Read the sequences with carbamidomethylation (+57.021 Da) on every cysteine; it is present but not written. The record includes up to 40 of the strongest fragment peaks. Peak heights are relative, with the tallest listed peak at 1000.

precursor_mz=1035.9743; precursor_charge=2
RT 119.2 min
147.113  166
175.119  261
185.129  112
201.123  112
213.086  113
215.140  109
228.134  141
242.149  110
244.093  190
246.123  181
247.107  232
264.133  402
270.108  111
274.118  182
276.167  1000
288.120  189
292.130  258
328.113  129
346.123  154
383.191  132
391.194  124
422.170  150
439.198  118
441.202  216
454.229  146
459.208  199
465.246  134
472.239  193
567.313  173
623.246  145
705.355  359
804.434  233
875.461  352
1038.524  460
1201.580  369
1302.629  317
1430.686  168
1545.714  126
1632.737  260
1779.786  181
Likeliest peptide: QYFSDQTYYAVSNLDTR, probability 99%
Modifications: none
Monoisotopic mass: 2069.9330 Da
Bond coverage: 13 of 16
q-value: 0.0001
Protein's organism: Caenorhabditis elegans
Measured neutral mass: 2069.934 Da
Peak labels:
147.113  166 (?)
175.119  261 (y1)
185.129  112 (?)
201.123  112 (?)
213.086  113 (?)
215.140  109 (?)
228.134  141 (int NL)
242.149  110 (?)
244.093  190 (int DQ)
246.123  181 (?)
247.107  232 (?)
264.133  402 (a2)
270.108  111 (?)
274.118  182 (b2-H2O)
276.167  1000 (y2)
288.120  189 (?)
292.130  258 (b2)
328.113  129 (?)
346.123  154 (?)
383.191  132 (?)
391.194  124 (y3)
422.170  150 (b3-NH3)
439.198  118 (b3)
441.202  216 (?)
454.229  146 (?)
459.208  199 (?)
465.246  134 (?)
472.239  193 (?)
567.313  173 (?)
623.246  145 (b5-H2O)
705.355  359 (y6)
804.434  233 (y7)
875.461  352 (y8)
1038.524  460 (y9)
1201.580  369 (y10)
1302.629  317 (y11)
1430.686  168 (y12)
1545.714  126 (y13)
1632.737  260 (y14)
1779.786  181 (y15)

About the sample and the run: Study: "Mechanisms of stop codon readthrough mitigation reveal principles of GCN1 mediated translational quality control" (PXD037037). Species listed for the study: Caenorhabditis elegans and Homo sapiens. The digestion used trypsin. Recorded with HCD fragmentation (instrument: Q Exactive HF).